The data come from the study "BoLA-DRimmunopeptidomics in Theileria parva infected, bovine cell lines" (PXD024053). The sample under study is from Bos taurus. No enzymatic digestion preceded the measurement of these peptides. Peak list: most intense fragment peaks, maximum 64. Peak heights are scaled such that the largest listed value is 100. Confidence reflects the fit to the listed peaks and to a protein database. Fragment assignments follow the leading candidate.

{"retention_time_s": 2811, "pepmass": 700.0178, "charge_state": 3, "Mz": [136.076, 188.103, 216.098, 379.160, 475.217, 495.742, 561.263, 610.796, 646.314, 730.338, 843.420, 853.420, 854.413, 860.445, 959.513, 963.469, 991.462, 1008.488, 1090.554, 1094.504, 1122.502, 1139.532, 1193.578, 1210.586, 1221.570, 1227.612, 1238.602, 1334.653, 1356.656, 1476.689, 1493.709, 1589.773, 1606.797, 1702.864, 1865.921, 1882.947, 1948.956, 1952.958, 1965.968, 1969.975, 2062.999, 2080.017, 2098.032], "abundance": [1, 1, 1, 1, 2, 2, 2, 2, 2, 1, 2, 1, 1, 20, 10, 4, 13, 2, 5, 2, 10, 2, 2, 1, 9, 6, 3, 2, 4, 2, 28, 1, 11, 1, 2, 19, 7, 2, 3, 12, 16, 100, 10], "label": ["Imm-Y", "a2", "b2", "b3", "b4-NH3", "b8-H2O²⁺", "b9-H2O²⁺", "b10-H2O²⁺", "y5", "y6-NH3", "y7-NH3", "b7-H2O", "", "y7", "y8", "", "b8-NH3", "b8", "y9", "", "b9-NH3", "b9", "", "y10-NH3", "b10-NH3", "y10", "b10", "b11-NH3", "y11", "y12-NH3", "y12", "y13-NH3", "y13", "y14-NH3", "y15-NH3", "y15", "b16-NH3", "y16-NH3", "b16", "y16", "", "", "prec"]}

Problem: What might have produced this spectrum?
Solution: QSYLIHEHMVITDRIEN (confidence 99%)